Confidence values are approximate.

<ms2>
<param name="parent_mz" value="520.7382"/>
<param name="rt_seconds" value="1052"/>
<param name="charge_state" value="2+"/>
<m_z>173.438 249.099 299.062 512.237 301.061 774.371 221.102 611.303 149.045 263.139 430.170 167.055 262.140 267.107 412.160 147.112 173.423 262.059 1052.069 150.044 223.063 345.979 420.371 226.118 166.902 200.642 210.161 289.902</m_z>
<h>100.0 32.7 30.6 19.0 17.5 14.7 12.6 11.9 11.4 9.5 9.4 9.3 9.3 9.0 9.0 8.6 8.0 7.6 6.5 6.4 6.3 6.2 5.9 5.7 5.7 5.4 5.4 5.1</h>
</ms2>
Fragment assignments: 249.10 -> b2-H2O | 512.24 -> y4 | 774.37 -> y6 | 611.30 -> y5 | 430.17 -> b3 | 262.14 -> y2 | 267.11 -> b2 | 412.16 -> b3-H2O | 147.11 -> y1
First choice: EHYVYSDK - very strong, 99%
Modified residues: none | Elemental formula: C47H65N11O16 | Bonds covered: 5 of 7 | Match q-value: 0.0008 | Protein: DNA gyrase subunit B (gyrB, Q18C89) | Location: 542-549 | Protein's organism: Clostridioides difficile | Precursor neutral mass: 1039.462 Da | Stretches of unproven order: E1-H2, Y5-S6

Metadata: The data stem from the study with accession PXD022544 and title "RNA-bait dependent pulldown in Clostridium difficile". The sample originates from Clostridioides difficile 630. The sample: strain: 630; material: cell lysate; extract: RNA-bait pull-down eluate (streptavidin beads). Enzyme used for proteolysis: trypsin. MS/MS on Orbitrap Fusion, fragmentation by HCD.